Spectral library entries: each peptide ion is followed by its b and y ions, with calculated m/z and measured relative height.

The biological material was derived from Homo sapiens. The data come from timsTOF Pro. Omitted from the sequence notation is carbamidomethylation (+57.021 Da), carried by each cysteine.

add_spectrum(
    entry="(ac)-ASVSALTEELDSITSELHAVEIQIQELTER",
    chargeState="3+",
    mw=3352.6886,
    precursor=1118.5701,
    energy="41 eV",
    mz=[300.155,304.162,387.187,388.201,405.209,458.225,518.293,565.314,571.309,647.336,672.356,775.394,783.418,801.399,839.960,888.479,904.481,930.441,947.997,963.471,998.521,998.989,1016.537,1043.526,1048.523,1055.063,1098.579,1113.045,1129.621,1156.092,1158.552,1212.635,1245.584,1258.664,1277.156,1290.158,1341.677,1357.732,1358.669,1392.201,1448.743,1475.251,1484.261,1527.777],
    i=[376,460,429,287,416,592,270,667,999,155,349,261,530,473,796,398,186,438,442,460,389,80,199,407,252,314,177,460,186,504,181,265,119,199,380,455,376,177,155,270,323,336,217,362],
    label=["b3+","y2+","b4+","y6++","y3+","b5+","y4+","y9++","b6+","y5+","b7+","y6+","y13++","b8+","y14++","y7+","y15++","b9+","y16++","b18++","y17++","b19++","y8+","b10+","b20++","y18++","y19++","b21++","y9+","y20++","b11+","y21++","b12+","y10+","y22++","b24++","y23++","y11+","b13+","y24++","y25++","b27++","y26++","y27++"]
)

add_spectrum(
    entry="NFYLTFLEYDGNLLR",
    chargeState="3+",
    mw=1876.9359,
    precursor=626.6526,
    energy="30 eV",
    mz=[490.246,727.388,882.454,899.466,979.484,1028.509],
    i=[999,685,763,629,999,224],
    label=["y8++","y12++","y14++","b7+","y8+","b8+"]
)

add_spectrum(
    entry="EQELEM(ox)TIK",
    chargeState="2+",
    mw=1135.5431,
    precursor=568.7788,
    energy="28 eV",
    mz=[258.108,508.280,629.278,637.323,750.407,879.449,1007.508],
    i=[822,482,544,673,598,421,999],
    label=["b2+","y4+","b5+","y5+","y6+","y7+","y8+"]
)

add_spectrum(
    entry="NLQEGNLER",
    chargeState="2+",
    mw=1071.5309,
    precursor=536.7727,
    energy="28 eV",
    mz=[304.162,356.193,417.246,485.235,531.289,588.310,717.353,845.411,898.427],
    i=[545,763,914,176,509,751,999,412,436],
    label=["y2+","b3+","y3+","b4+","y4+","y5+","y6+","y7+","b8+"]
)

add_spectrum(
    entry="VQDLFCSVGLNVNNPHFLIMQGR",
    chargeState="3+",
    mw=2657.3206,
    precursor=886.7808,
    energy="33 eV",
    mz=[228.134,343.161,456.245,491.239,501.271,549.797,603.314,604.324,606.819,663.840,713.375,717.408,763.344,770.396,826.938,850.376,855.449,864.476,897.933,904.983,948.499,949.445,1006.466,1028.514,1102.049,1119.550,1158.591,1212.631,1216.104,1233.593],
    i=[350,162,584,260,400,408,343,278,505,371,436,328,206,379,292,209,999,101,245,400,458,480,303,404,386,426,166,242,454,209],
    label=["b2+","b3+","b4+","y4+","y8++","y9++","b5+","y5+","y10++","y11++","y12++","y6+","b6+","y13++","y14++","b7+","y15++","y7+","b16++","y16++","y17++","b8+","b9+","y18++","y19++","b10+","y20++","y10+","y21++","b11+"]
)

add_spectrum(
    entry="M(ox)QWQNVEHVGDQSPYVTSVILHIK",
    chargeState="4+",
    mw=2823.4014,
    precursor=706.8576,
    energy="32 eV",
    mz=[276.101,397.256,510.340,623.424,635.382,734.817,778.333,809.524,828.951,910.572,1009.640,1225.542],
    i=[695,706,847,999,966,500,825,413,662,836,413,217],
    label=["b2+","y3+","y4+","y5+","y11++","b12++","b13++","y7+","y15++","y8+","y9+","b10+"]
)

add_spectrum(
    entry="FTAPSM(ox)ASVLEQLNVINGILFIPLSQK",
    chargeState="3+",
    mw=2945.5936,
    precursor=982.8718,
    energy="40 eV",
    mz=[362.203,572.340,945.577,1229.725,1278.604,1342.809],
    i=[738,860,845,645,999,569],
    label=["y3+","y5+","y8+","y11+","b12+","y12+"]
)

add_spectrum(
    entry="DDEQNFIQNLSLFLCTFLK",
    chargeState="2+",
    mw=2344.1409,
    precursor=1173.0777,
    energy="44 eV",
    mz=[360.104,488.162,508.313,602.205,668.344,749.274,781.428,862.358,928.496,990.416,1104.459,1128.612,1217.543,1241.696,1355.739,1417.659,1483.798,1564.728,1596.882],
    i=[558,427,375,417,460,811,230,244,399,239,160,999,98,342,235,300,103,103,314],
    label=["b3+","b4+","y4+","b5+","y5+","b6+","y6+","b7+","y7+","b8+","b9+","y9+","b10+","y10+","y11+","b12+","y12+","b13+","y13+"]
)

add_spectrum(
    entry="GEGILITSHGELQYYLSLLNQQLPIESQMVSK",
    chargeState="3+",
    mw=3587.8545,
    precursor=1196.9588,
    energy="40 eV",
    mz=[234.145,464.254,509.766,583.345,679.344,749.880,808.387,831.412,887.954,1018.524,1046.061,1101.576,1229.634,1259.666,1335.690,1387.725],
    i=[767,274,542,524,792,627,512,439,847,573,999,615,457,55,451,116],
    label=["y2+","y4+","y9++","b6+","y6+","b14++","y7+","b15++","b16++","y9+","y18++","b20++","b22++","y11+","b13+","y12+"]
)

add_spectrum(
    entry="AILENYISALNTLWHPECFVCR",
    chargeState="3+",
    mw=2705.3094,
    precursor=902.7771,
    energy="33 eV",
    mz=[298.213,427.255,541.298,702.321,704.361,752.845,817.445,866.408,901.927,904.477,945.443,967.412,975.515,1001.985,1083.517,1140.538,1205.059,1290.551],
    i=[132,276,582,315,306,404,272,272,417,574,999,221,153,183,208,230,280,47],
    label=["b3+","b4+","b5+","y10++","b6+","y11++","b7+","y13++","y14++","b8+","y15++","y7+","b9+","y16++","y17++","y18++","y19++","y9+"]
)

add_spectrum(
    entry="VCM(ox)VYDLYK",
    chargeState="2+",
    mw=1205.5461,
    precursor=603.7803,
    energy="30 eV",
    mz=[260.106,310.176,407.142,423.260,506.210,538.287,669.273,701.350,784.300,800.419,947.454,1107.485],
    i=[557,712,323,999,299,903,694,730,293,550,539,395],
    label=["b2+","y2+","b3+","y3+","b4+","y4+","b5+","y5+","b6+","y6+","y7+","y8+"]
)

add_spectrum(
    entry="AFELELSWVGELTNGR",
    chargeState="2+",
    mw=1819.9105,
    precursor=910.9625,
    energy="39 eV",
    mz=[348.155,447.231,461.239,560.315,590.282,689.358,703.366,746.379,790.398,845.448,976.477,1031.527,1075.546,1118.559,1132.567,1231.643,1473.770],
    i=[173,341,237,180,750,253,333,281,309,999,305,245,40,36,156,197,417],
    label=["b3+","y4+","b4+","y5+","b5+","y6+","b6+","y7+","b7+","y8+","b8+","y9+","b9+","y10+","b10+","y11+","y13+"]
)